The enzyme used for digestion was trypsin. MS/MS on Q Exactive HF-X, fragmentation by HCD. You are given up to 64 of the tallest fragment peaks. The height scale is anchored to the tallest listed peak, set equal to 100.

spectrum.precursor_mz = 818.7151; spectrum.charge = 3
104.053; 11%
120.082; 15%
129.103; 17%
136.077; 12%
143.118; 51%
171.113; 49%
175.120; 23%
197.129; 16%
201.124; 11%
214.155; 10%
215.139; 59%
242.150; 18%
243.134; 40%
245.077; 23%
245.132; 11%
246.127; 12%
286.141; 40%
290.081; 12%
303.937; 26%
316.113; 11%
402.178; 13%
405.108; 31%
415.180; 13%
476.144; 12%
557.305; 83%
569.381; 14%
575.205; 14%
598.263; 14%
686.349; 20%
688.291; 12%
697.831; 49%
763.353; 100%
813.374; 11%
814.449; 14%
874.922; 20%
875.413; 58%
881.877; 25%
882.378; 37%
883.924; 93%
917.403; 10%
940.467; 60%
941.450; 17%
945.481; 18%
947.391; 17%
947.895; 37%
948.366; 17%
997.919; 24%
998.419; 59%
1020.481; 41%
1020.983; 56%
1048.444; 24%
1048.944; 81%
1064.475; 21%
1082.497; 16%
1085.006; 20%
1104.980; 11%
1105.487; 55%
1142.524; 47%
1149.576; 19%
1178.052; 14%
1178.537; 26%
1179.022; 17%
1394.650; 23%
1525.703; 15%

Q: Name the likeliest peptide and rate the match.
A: VADEC[+57.0215]IQIMGGMGFMKEPGVER 99%

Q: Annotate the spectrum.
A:
175.120  y1
557.305  y5
686.349  y6
814.449  y7
945.481  y8
1149.576  y10
1394.650  y13
697.831  y13++
1525.703  y14
763.353  y14++
883.924  y16++
940.467  y17++
1020.481  y18++
1085.006  y19++
1142.524  y20++
1178.052  y21++
171.113  b2
286.141  b3
415.180  b4
575.205  b5
688.291  b6
874.922  y16-H2O++
875.413  y16-NH3++
143.118  a2
214.155  IQ-CO internal
242.150  IQ internal
245.077  DE internal
245.132  IM internal
290.081  EC[+57.0215] internal
316.113  ADE internal
402.178  C[+57.0215]IQ internal
405.108  DEC[+57.0215] internal
476.144  ADEC[+57.0215] internal
104.053  imm M
120.082  imm F
1020.983  y18++ iso1